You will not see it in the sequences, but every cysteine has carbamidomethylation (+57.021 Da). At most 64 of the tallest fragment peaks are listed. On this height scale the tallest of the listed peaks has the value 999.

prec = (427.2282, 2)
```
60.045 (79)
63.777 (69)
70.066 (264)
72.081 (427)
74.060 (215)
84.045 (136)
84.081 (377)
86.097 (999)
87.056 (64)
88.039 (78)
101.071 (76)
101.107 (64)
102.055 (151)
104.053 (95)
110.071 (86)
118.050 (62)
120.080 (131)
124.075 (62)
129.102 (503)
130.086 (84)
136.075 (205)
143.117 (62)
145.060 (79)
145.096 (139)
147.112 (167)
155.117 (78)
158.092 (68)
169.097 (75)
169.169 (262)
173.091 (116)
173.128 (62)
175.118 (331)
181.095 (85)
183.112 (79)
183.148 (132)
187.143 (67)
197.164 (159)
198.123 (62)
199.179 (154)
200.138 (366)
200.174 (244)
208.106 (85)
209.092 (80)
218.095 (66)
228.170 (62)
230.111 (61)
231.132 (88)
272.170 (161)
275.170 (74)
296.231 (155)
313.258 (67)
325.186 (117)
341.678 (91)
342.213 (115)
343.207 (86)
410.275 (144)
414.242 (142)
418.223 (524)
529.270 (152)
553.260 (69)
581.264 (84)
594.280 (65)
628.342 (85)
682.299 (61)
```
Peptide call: QPVDAAPR
Posterior probability: 99%
Modifications: none
Elemental formula: C36H60N12O12
Share of listed intensity explained: 30%
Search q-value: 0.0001
Precursor neutral mass: 852.442 Da
Stretches of unproven order: Q1-P2
Fragment ions: 175.118 is y1, 272.170 is y2, 343.207 is y3, 414.242 is y4, 529.270 is y5, 628.342 is y6, 325.186 is b3, 158.092 is y1-NH3, 208.106 is b2-H2O, 209.092 is b2-NH3, 101.071 is a1, 198.123 is a2, 418.223 is p-H2O++, 70.066 is imm(P), 72.081 is imm(V), 84.045 is imm(Q-NH3), 88.039 is imm(D)

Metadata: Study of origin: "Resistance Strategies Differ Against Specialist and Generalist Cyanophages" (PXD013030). The sample: organism: Synechococcus; treatment: cyanophage infection. Protein cleavage by trypsin. Fragmentation was carried out by HCD, with Q Exactive as the instrument.